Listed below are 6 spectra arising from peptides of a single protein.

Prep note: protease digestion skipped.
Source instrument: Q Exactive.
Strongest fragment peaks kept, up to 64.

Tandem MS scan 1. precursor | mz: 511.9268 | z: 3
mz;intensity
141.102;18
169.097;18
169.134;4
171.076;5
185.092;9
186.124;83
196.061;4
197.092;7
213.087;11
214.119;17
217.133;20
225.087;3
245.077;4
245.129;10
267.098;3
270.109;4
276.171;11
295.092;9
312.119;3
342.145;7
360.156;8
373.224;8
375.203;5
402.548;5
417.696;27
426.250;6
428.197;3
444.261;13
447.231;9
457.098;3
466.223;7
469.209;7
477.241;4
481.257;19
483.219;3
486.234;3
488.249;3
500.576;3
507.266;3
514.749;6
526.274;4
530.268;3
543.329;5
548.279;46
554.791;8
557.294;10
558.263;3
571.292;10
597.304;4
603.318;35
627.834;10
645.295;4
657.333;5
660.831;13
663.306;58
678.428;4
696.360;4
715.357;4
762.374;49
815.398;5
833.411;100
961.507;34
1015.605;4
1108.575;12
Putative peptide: NVDPFKAVDTNRAS
Match confidence: 99%
Close rivals: n/a
Fragment annotation:
- 833.411: y8
- 186.124: a2
- 663.306: y6
- 762.374: y7
- 548.279: y5
- 603.318: y11++
- 961.507: y9
- 217.133: internal PF-CO
- 481.257: y9++
- 214.119: b2
- 444.261: internal PFKA
- 660.831: y12++
- 1108.575: y10
- 213.087: internal DP
- 276.171: internal FK
- 245.129: internal PF
- 447.231: y4
- 185.092: internal DP-CO
- 554.791: y10++
- 360.156: internal DPF
- 373.224: internal PFK
- 197.092: b2-NH3
- 815.398: y8-H2O
- 543.329: internal PFKAV
- 402.548: y11+++
- 645.295: y6-H2O
- 488.249: internal DPFK
- 312.119: b3-NH3
- 530.268: y5-H2O

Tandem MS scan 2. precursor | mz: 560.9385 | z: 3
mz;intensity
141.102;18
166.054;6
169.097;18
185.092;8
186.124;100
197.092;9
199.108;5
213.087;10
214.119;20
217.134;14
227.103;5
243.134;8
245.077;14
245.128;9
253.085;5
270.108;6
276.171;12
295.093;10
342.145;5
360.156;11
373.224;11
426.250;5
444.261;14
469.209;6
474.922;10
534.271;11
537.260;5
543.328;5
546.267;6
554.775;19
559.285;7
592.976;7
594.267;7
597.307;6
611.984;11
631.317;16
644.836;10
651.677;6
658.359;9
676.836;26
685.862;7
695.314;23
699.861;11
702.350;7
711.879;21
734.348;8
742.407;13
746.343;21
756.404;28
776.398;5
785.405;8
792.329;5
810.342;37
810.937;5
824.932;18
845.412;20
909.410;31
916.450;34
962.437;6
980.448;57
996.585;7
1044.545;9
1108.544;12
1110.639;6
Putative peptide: NVDPFKAVDTNRASM(ox)
Match confidence: 99%
Close rivals: n/a
Fragment annotation:
- 186.124: a2
- 980.448: y9
- 810.342: y7
- 916.450: y9-CH4SO
- 909.410: y8
- 676.836: y12++
- 695.314: y6
- 746.343: y7-CH4SO
- 845.412: y8-CH4SO
- 214.119: b2
- 554.775: y10++
- 631.317: y6-CH4SO
- 217.134: internal PF-CO
- 444.261: internal PFKA
- 276.171: internal FK
- 1108.544: y10
- 373.224: internal PFK
- 360.156: internal DPF
- 213.087: internal DP
- 644.836: y12-CH4SO++
- 658.359: internal PFKAVD
- 245.128: internal PF
- 197.092: b2-NH3
- 1044.545: y10-CH4SO
- 185.092: internal DP-CO
- 734.348: y13++
- 702.350: y13-CH4SO++
- 594.267: y5
- 166.054: y1
- 546.267: y10-NH3++
- 962.437: y9-H2O
- 253.085: y2
- 543.328: internal PFKAV
- 792.329: y7-H2O

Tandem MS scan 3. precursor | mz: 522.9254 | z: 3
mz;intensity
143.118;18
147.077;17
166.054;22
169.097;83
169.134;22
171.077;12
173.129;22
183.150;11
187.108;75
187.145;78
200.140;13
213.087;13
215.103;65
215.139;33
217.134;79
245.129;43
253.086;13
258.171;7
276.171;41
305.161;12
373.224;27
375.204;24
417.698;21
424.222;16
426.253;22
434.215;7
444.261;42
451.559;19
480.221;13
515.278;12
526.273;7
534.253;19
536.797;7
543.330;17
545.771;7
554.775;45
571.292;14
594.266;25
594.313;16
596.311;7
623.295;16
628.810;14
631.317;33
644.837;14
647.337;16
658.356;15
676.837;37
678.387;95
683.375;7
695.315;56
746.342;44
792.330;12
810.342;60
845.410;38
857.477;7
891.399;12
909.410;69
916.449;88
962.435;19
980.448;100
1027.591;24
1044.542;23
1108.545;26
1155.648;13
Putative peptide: VDPFKAVDTNRASM(ox)
Match confidence: 99%
Close rivals: n/a
Fragment annotation:
- 980.448: y9
- 916.449: y9-CH4SO
- 187.108: a2
- 909.410: y8
- 215.103: b2
- 810.342: y7
- 695.315: y6
- 554.775: y10++
- 746.342: y7-CH4SO
- 444.261: internal PFKA
- 845.410: y8-CH4SO
- 676.837: y12++
- 631.317: y6-CH4SO
- 373.224: internal PFK
- 1108.545: y10
- 594.266: y5
- 1044.542: y10-CH4SO
- 166.054: y1
- 451.559: y12+++
- 962.435: y9-H2O
- 543.330: internal PFKAV
- 658.356: b6
- 644.837: y12-CH4SO++
- 480.221: y4
- 253.086: y2
- 891.399: y8-H2O
- 792.330: y7-H2O
- 545.771: y10-H2O++

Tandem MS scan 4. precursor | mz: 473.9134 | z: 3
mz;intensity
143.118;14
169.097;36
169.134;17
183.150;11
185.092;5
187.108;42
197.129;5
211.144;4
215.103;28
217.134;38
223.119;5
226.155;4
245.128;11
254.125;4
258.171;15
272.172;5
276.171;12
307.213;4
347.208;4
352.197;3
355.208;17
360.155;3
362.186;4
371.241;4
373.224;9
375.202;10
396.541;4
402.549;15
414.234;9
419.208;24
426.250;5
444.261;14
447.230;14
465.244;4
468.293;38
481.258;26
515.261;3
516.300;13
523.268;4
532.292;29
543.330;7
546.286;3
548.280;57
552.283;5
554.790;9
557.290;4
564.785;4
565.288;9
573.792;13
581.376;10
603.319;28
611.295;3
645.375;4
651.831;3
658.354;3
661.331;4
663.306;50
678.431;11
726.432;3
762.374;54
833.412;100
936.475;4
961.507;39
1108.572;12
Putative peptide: VDPFKAVDTNRAS
Match confidence: 99%
Close rivals: n/a
Fragment annotation:
- 833.412: y8
- 548.280: y5
- 762.374: y7
- 663.306: y6
- 187.108: a2
- 961.507: y9
- 217.134: internal PF-CO
- 603.319: y11++
- 215.103: b2
- 481.258: y9++
- 402.549: y11+++
- 444.261: internal PFKA
- 447.230: y4
- 1108.572: y10
- 276.171: internal FK
- 245.128: internal PF
- 414.234: internal KAVD
- 373.224: internal PFK
- 554.790: y10++
- 543.330: internal PFKAV
- 347.208: internal FKA
- 360.155: internal DPF
- 651.831: y12-H2O++
- 658.354: b6

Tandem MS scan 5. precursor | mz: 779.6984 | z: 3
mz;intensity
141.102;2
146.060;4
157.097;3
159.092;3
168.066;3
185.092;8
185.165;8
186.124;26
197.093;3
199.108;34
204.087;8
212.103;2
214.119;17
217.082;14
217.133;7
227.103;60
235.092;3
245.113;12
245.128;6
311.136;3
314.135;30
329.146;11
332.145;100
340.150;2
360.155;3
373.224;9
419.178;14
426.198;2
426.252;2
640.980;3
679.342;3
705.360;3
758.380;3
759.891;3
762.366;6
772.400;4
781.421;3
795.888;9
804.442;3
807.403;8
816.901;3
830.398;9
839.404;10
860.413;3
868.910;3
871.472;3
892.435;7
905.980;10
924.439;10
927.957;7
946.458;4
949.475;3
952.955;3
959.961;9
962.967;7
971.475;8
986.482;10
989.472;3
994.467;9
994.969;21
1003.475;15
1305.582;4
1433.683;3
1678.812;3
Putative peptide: NVDPFKAVDTNRASM(ox)GQASPES
Match confidence: 99%
Close rivals: n/a
Fragment annotation:
- 332.145: y3
- 227.103: internal PE
- 199.108: internal PE-CO
- 314.135: y3-H2O
- 186.124: a2
- 994.969: b19-NH3++
- 214.119: b2
- 1003.475: b19++
- 217.082: y2-H2O
- 419.178: y4
- 329.146: b3
- 924.439: b17++
- 959.961: b18++
- 994.467: b19-H2O++
- 373.224: internal PFK
- 185.092: internal SP
- 217.133: internal PF-CO
- 245.128: internal PF
- 772.400: b7
- 871.472: b8
- 679.342: b12++
- 360.155: internal DPF
- 860.413: b16++
- 235.092: y2
- 157.097: internal SP-CO
- 758.380: b14++
- 311.136: b3-H2O
- 197.093: b2-NH3
- 426.198: b4

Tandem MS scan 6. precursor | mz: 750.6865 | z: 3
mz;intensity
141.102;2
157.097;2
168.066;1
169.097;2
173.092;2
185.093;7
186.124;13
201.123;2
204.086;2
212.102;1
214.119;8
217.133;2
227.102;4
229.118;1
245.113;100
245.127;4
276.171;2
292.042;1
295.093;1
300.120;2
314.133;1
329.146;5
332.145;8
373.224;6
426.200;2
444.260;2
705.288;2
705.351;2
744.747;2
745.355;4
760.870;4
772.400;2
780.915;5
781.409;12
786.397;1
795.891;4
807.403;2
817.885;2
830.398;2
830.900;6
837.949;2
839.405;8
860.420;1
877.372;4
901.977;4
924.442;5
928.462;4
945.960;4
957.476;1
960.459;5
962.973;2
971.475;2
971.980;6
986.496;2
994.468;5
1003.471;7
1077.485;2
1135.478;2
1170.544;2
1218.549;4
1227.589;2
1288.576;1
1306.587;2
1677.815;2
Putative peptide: NVDPFKAVDTNRASM(ox)GQASPE
Match confidence: 99%
Close rivals: n/a
Fragment annotation:
- 245.113: y2
- 186.124: a2
- 332.145: y3
- 214.119: b2
- 839.405: y16++
- 185.093: internal SP
- 1003.471: b19++
- 373.224: internal PFK
- 329.146: b3
- 924.442: b17++
- 994.468: b19-H2O++
- 245.127: internal PF
- 227.102: y2-H2O
- 217.133: internal PF-CO
- 807.403: y16-CH4SO++
- 772.400: b7
- 157.097: internal SP-CO
- 426.200: b4
- 444.260: internal PFKA
- 276.171: internal FK
- 986.496: b9
- 830.398: y16-H2O++
- 860.420: b16++
- 314.133: y3-H2O

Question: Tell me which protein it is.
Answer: Plexin domain-containing protein 2 (Plxdc2, Q9DC11, Mus musculus).

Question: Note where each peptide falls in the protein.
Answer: NVDPFKAVDTNRAS (68-81), NVDPFKAVDTNRASM (68-82), NVDPFKAVDTNRASMGQASPE (68-88), NVDPFKAVDTNRASMGQASPES (68-89), VDPFKAVDTNRAS (69-81), VDPFKAVDTNRASM (69-82).

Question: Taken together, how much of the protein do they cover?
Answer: Coverage = 22/530 residues = 4%.